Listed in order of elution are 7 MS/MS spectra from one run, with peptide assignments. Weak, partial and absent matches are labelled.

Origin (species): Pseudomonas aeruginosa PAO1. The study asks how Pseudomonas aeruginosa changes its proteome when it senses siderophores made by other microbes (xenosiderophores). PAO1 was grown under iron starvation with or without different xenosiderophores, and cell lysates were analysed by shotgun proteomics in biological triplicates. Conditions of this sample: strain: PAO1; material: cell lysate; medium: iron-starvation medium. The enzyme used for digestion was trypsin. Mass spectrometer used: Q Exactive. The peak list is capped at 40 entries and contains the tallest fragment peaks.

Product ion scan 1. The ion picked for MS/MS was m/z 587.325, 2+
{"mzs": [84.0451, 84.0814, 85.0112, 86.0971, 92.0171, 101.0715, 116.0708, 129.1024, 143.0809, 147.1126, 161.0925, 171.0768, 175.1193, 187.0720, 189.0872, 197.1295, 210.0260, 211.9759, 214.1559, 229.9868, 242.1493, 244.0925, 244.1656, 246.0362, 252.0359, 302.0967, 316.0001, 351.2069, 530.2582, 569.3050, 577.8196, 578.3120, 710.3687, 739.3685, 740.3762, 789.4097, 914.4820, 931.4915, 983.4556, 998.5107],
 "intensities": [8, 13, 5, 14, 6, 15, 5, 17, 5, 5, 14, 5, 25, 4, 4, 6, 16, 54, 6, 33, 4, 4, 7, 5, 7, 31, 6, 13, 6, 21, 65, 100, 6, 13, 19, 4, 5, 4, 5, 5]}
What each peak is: none made
Suggested sequence: no reliable match

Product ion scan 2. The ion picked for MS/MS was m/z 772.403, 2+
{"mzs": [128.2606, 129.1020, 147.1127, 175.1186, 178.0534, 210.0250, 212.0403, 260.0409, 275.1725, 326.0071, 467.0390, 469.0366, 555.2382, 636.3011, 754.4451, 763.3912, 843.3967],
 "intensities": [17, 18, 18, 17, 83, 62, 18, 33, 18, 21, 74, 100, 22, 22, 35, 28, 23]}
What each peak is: none made
Suggested sequence: unidentified

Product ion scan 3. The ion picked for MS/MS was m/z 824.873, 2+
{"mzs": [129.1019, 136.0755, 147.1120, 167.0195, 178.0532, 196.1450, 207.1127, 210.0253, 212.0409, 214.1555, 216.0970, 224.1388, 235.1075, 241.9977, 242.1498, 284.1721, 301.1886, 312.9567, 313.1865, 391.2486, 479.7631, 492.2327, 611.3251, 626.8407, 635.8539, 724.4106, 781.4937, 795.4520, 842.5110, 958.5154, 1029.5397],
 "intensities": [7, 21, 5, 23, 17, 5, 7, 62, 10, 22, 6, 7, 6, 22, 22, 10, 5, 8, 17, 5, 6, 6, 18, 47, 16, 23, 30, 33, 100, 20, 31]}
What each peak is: none made
Suggested sequence: no confident match

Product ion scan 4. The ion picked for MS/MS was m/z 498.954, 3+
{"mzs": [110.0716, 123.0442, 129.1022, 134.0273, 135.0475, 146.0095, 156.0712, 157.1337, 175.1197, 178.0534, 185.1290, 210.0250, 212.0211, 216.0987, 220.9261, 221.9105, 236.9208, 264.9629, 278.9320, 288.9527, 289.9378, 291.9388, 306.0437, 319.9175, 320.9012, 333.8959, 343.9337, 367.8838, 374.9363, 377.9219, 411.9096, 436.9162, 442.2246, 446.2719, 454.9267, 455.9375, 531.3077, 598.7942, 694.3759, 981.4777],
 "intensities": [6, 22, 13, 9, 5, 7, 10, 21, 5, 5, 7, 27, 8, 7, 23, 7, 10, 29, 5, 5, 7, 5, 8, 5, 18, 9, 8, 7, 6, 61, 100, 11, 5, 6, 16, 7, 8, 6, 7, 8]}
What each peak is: none made
Suggested sequence: no peptide assigned

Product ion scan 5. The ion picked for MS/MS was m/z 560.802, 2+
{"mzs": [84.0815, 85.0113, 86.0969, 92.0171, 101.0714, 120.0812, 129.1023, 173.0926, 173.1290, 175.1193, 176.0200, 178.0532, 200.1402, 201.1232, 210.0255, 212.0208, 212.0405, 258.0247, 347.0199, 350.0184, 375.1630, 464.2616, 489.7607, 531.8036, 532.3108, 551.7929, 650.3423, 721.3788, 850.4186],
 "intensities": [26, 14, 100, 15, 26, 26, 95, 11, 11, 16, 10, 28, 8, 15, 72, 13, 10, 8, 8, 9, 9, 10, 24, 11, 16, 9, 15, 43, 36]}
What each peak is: 84.0815 immonium K-NH3; 120.0812 immonium F; 175.1193 y(1); 464.2616 y(4); 489.7607 y(8)++; 551.7929 parent-H2O++; 650.3423 y(5); 721.3788 y(6); 850.4186 y(7)
Suggested sequence: AAKEAWFAAR, probability 90%
Elemental formula: C52H77N15O13; Monoisotopic mass: 1119.5825 Da; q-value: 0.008

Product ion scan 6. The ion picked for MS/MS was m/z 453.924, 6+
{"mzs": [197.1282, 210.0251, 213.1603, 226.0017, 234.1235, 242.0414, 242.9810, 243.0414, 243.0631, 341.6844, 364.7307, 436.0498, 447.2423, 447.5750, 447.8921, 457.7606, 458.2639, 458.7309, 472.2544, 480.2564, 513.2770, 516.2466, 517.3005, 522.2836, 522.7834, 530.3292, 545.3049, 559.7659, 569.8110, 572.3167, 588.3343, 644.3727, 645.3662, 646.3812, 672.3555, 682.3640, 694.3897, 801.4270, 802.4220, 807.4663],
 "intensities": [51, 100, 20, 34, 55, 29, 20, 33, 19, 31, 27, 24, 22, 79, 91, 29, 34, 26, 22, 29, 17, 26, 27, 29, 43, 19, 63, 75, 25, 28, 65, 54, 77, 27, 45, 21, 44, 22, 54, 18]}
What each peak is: none made
Suggested sequence: unidentified

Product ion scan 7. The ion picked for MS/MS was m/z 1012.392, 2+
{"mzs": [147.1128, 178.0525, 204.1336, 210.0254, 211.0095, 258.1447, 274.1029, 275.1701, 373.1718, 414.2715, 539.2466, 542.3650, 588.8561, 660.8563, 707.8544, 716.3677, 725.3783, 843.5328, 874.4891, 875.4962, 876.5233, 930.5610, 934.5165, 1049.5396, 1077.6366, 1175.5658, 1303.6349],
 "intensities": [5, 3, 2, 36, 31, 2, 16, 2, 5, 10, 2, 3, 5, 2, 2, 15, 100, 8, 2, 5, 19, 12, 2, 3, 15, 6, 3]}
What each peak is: none made
Suggested sequence: no reliable match